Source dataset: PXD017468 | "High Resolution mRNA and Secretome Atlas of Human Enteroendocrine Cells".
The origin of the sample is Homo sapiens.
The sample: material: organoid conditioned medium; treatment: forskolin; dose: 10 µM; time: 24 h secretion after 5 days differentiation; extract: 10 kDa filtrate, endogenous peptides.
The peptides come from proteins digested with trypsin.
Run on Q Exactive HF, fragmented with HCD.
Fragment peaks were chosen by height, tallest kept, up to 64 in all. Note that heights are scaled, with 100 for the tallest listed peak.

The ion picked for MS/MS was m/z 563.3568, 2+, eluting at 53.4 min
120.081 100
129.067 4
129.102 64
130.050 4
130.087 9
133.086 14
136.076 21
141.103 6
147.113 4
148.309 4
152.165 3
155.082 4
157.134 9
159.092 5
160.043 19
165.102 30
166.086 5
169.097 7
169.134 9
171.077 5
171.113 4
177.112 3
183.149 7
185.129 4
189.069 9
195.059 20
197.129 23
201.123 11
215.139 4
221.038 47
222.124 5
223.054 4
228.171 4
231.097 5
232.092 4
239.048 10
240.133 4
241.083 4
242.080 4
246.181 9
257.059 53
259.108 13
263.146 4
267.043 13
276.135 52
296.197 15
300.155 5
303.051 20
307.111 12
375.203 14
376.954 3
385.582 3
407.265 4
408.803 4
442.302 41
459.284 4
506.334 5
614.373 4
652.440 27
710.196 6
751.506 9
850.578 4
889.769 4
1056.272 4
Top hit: FQVVPIPVVK
How sure: very strong, 99%
Modifications: none; Molecular formula: C56H92N12O12; Precursor mass error: +2.9 ppm; Matched intensity: 45%; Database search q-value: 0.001; Species: Homo sapiens; Observed mass: 1124.699 Da; Specificity: one end was not made by the enzyme; Order taken from the database: F1-Q2, P5-I6, P7-V8
Peaks accounted for:
147.11: y1+
246.18: y2+
442.30: y4+
652.44: y6+
751.51: y7+
850.58: y8+
276.14: b2+
375.20: b3+
129.10: y1-H2O+
130.09: y1-NH3+
228.17: y2-H2O+
259.11: b2-NH3+
296.20: internal VVP
407.27: internal VPIP
506.33: internal PIPVV
120.08: immonium F